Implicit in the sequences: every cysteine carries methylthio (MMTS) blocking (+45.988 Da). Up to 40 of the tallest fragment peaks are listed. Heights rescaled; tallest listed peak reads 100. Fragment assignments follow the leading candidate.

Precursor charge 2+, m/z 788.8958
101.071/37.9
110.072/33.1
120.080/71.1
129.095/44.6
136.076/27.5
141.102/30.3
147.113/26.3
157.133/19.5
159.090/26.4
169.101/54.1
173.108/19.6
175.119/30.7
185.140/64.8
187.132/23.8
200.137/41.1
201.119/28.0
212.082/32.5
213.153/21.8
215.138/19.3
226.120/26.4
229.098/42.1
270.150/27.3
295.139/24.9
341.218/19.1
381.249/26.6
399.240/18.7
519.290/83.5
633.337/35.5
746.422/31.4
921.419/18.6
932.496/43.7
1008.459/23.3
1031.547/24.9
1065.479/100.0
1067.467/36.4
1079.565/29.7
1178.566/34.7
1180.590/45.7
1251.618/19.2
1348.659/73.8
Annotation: [(147.113, "y1+"), (519.290, "y4+"), (633.337, "y5+"), (746.422, "y6+"), (932.496, "y7+"), (1079.565, "y8+"), (101.071, "Q immonium"), (120.080, "F immonium"), (159.090, "W immonium")]
What it could be: {"NNPATFWINPQFK": 0.99}
Modifications: none | Molecular formula: C75H105N19O19 | Explained intensity: 27% | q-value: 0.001 | Neutral mass: 1575.777 Da | Residues the ladder does not order: N1-T5, P10-F12

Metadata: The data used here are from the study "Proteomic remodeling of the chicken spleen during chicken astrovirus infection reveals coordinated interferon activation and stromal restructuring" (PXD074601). Sample species: Gallus gallus. The study asks how chicken astrovirus infection, linked to white chick syndrome, changes the spleen proteome. Twenty-one-day-old specific-pathogen-free White Leghorn chickens were orally infected with the virus or given PBS, and spleens taken 4 days later were compared by label-free quantitative proteomics and integrated with earlier RNA-seq data. Enzyme: trypsin. Instrument | Q Exactive.